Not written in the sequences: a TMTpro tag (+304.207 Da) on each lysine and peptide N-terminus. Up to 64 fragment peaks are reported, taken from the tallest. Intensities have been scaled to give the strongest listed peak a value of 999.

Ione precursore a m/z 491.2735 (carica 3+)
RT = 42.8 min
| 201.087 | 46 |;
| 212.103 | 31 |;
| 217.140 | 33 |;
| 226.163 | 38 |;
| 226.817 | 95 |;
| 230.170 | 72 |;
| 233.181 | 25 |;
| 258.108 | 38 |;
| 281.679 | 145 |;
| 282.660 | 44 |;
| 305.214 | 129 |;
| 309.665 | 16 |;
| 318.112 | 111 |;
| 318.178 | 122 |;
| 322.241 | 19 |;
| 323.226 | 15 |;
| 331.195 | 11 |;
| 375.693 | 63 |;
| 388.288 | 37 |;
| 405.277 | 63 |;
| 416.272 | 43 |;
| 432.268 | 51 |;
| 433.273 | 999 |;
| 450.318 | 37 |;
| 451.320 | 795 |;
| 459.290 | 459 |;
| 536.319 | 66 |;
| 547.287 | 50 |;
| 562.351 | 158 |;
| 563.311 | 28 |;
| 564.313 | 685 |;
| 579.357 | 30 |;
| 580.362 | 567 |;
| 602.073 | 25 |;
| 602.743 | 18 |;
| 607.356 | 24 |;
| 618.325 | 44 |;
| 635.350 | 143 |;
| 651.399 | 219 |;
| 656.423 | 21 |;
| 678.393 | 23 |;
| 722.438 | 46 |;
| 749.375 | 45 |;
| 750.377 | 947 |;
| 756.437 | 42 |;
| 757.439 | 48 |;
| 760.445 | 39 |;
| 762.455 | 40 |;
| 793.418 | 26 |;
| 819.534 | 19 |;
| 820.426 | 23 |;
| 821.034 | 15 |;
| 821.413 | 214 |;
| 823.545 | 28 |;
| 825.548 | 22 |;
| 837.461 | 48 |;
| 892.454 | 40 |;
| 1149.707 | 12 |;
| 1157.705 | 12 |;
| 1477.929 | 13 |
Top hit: QMADAAEK [99%]
PTMs: only the fixed ones
Chemical formula: C50[13C]14H108N12[15N]4O20S
Calculated mass: 1470.7998 Da
Error: -0.7 ppm
Explained intensity: 77%
Bonds covered: 7 of 7
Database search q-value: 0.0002
Source protein: Putative hydrolase (Bd0978, Q6MP85)
Residues: 146-153
Taxon: Bdellovibrio bacteriovorus
Neutral mass: 1470.799 Da
Order not fixed by the main ion series: none
Fragment ions:
451.32: y1
226.16: y1 2+
580.36: y2
651.40: y3
722.44: y4
837.46: y5
433.27: b1
564.31: b2
635.35: b3
750.38: b4
821.41: b5
892.45: b6
562.35: y2-H2O
281.68: y2-H2O 2+
547.29: b2-NH3
618.33: b3-NH3
405.28: a1
536.32: a2
607.36: a3
793.42: a5
201.09: internal AE
258.11: internal ADA
318.11: internal MAD
305.21: intact tag

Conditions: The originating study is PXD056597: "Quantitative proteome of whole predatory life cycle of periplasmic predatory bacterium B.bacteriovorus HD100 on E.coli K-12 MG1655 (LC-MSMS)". The biological material was derived from Bdellovibrio bacteriovorus HD100. Recorded for this sample: strain: HD100 and K-12 MG1655; material: cell pellet; genotype: wild type; medium: Ca/HEPES buffer. Peptides were generated by digestion with trypsin. Note that the instrument was Orbitrap Fusion Lumos.